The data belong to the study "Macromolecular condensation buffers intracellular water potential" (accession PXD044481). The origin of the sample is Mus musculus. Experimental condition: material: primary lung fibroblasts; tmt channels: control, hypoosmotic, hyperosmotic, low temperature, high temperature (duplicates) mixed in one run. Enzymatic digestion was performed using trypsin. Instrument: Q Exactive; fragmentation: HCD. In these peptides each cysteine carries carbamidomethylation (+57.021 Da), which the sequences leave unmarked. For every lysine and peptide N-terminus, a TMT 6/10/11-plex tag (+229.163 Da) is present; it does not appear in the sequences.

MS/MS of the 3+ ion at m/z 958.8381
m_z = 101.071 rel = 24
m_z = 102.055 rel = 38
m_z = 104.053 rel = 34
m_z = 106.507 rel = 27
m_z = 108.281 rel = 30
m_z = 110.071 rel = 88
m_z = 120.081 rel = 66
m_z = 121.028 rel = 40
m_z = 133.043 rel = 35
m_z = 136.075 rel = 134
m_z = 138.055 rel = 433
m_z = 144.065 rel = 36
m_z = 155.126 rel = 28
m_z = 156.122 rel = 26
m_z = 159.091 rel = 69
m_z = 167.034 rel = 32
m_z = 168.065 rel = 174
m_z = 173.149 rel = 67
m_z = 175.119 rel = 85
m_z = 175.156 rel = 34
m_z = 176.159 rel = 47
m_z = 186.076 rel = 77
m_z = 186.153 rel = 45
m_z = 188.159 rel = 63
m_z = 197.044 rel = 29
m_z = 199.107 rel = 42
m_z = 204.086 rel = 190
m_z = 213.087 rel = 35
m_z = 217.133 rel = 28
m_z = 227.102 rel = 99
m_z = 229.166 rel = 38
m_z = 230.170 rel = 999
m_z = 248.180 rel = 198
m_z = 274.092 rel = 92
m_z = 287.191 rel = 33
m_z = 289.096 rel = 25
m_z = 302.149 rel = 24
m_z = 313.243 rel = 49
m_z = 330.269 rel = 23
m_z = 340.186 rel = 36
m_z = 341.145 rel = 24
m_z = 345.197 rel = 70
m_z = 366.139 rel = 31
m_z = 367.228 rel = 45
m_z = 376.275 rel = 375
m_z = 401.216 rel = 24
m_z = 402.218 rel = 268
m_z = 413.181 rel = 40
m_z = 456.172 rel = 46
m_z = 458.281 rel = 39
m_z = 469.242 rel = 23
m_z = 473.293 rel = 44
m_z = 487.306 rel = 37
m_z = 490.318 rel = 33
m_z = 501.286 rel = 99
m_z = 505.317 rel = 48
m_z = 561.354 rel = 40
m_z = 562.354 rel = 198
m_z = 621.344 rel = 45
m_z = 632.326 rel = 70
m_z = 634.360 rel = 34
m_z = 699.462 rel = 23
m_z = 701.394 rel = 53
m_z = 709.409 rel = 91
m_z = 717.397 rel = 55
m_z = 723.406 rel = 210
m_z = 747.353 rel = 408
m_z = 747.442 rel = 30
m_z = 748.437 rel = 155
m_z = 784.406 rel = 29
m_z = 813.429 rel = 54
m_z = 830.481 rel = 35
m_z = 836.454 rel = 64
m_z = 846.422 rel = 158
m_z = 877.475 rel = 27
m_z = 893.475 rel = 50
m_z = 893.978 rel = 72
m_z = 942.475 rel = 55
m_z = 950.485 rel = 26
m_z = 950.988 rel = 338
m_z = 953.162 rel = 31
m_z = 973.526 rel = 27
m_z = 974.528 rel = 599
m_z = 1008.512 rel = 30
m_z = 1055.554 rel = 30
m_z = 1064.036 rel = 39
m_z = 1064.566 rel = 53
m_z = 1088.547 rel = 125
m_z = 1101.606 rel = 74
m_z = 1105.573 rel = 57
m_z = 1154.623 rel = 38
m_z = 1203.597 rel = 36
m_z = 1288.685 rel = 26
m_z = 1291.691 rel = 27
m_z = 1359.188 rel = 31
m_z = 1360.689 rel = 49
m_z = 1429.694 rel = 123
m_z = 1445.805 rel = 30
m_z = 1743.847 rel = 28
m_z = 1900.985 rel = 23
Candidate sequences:
* GDVMDVIEKPENDPEWWK [99%]
Modified residues: only the fixed ones; Elemental formula: C122[13C]12H203N26[15N]3O38S; Calculated mass: 2873.4878 Da; Mass error: +1.6 ppm; Organism: Mus musculus
What each peak is:
230.170 → whole tag
974.528 → y5
747.353 → b5
376.275 → y1
950.988 → b13²⁺
402.218 → b2
723.406 → b9²⁺
562.354 → y2
846.422 → b6
748.437 → y3
1088.547 → b8
1429.694 → y9
227.102 → internal PE
501.286 → b3
893.978 → y10²⁺
632.326 → b4
159.091 → immonium W
836.454 → b11²⁺
942.475 → b13-NH3²⁺
1064.566 → y13²⁺
893.475 → b12²⁺
456.172 → internal PEND
473.293 → a3
199.107 → internal PE-CO
413.181 → internal PEW
1064.036 → b15²⁺
102.055 → immonium E
487.306 → internal EK
1203.597 → y7
213.087 → internal DP
104.053 → immonium M
287.191 → b1
953.162 → p-NH3³⁺
1445.805 → b9
877.475 → y4
341.145 → internal PEN
1900.985 → b13
699.462 → internal VIEK